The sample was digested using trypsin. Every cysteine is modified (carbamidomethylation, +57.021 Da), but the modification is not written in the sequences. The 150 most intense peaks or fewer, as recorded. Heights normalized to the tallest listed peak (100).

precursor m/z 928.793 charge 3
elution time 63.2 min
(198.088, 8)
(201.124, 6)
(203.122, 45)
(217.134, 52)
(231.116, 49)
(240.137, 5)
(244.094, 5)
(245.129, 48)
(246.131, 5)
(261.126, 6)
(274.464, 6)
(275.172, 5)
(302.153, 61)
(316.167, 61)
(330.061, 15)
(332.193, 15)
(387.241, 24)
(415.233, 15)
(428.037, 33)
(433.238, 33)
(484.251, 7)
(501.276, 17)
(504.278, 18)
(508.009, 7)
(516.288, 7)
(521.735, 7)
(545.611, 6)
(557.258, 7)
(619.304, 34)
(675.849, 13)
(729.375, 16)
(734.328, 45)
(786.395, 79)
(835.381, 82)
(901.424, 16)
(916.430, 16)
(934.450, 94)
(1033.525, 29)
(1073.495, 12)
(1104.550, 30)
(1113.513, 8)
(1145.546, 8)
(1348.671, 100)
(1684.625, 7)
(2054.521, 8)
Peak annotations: y2 +QK = 275.17; y3 +G = 332.19; y4 +T = 433.24; y5 +A = 504.28; y6 +D = 619.30; y7 +D = 734.33; y8 +T = 835.38; y9 +V = 934.45; y10 +V = 1033.53; y11 +A = 1104.55; y13 +PF = 1348.67; b2 +MV = 231.12; b3 +A = 302.15; b4 +I = 415.23; b5 +T = 516.29; y9-H2O = 916.43; a2 = 203.12; a4 = 387.24; internal-VT = 201.12; internal-PF-CO = 217.13; internal-PF = 245.13; internal-PFA = 316.17; internal-PF M+1 = 246.13
Peptide: MVAITTTSGTGSEVTPFAVVTDDATGQK
Match confidence: 80%
Runners-up: MIAVTTTSGTGSEVTPFAVVTDDATGQK - 15%
Measured neutral mass: 2783.357 Da